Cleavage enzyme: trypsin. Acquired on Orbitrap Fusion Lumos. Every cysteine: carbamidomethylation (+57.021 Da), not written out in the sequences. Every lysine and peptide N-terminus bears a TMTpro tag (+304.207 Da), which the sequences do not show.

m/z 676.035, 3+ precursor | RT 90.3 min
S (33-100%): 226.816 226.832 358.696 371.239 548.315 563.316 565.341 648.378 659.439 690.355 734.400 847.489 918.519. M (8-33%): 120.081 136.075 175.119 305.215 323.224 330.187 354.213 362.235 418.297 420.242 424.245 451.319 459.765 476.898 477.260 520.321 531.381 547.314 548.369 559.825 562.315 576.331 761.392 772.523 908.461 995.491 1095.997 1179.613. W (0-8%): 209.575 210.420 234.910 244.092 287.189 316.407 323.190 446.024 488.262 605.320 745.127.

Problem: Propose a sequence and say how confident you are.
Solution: N(deam)GVTGIALSFAGFDPVR
Conf.: 99%

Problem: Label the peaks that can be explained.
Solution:
120.08 Imm-F
175.12 y1
305.22 whole tag
354.21 y3-NH3
371.24 y3
420.24 b1
477.26 b2
576.33 b3
690.36 y6
734.40 b5
761.39 y7
847.49 b6
908.46 y8
918.52 b7
995.49 y9
1179.61 y11

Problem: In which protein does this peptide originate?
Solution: Coenzyme F420:L-glutamate ligase-like domain-containing protein (Bd1262, Q6MNJ1), residues 146 to 162.

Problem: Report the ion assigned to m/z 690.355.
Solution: The peak at m/z 690.355 is y6: the last 6 residues (GFDPVR), charge 1+.

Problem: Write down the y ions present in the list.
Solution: y1, y3, y6, y7, y8, y9 and y11.

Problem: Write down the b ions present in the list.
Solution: b1, b2, b3, b5, b6 and b7.